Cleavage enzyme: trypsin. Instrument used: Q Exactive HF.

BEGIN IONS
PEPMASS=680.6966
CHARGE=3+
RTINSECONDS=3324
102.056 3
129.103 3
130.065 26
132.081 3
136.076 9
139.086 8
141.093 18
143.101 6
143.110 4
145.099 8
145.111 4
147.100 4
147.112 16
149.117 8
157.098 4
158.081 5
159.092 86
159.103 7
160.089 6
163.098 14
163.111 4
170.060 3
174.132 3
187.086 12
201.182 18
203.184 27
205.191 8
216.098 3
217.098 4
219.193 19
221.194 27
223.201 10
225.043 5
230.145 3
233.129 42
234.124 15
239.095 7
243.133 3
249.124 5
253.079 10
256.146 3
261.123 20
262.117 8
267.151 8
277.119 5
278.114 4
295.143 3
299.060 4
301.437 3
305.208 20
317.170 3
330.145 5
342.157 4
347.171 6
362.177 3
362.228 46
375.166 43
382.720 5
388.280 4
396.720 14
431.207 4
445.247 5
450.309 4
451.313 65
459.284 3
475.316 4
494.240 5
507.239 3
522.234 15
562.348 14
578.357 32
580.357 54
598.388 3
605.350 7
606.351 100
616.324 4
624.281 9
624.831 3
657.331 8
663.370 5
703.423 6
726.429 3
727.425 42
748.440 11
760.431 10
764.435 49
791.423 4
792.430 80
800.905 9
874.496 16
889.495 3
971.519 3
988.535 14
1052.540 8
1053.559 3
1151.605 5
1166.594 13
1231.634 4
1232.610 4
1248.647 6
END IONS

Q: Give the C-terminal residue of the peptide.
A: Lysine (K)

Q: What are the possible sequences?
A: {"(+304.21)-GPFWPYNFFEK(+304.21)": "very high"}

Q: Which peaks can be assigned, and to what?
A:
| m/z | ion |
|---|---|
| 451.313 | y1 |
| 580.357 | y2 |
| 727.425 | y3 |
| 874.496 | y4 |
| 988.535 | y5 |
| 1151.605 | y6 |
| 1248.647 | y7 |
| 624.831 | y7^2 |
| 362.228 | b1 |
| 459.284 | b2 |
| 606.351 | b3 |
| 792.430 | b4 |
| 889.495 | b5 |
| 1052.540 | b6 |
| 1166.594 | b7 |
| 562.348 | y2-H2O |
| 971.519 | y5-NH3 |
| 1231.634 | y7-NH3 |
| 616.324 | y7-NH3^2 |
| 578.357 | a3 |
| 764.435 | a4 |
| 233.129 | internal PY-CO |
| 234.124 | internal NF-CO |
| 249.124 | internal FE-CO |
| 261.123 | internal PY |
| 262.117 | internal NF |
| 277.119 | internal FE |
| 278.114 | internal YN |
| 295.143 | internal FF |
| 375.166 | internal PYN |
| 431.207 | internal PFW |
| 522.234 | internal PYNF |
| 102.056 | imm(E) |
| 136.076 | imm(Y) |
| 159.092 | imm(W) |

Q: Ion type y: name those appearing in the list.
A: y1, y2, y3, y4, y5, y6 and y7.

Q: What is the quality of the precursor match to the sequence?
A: The mass error is -4.2 ppm, as the calculated m/z is 680.6995.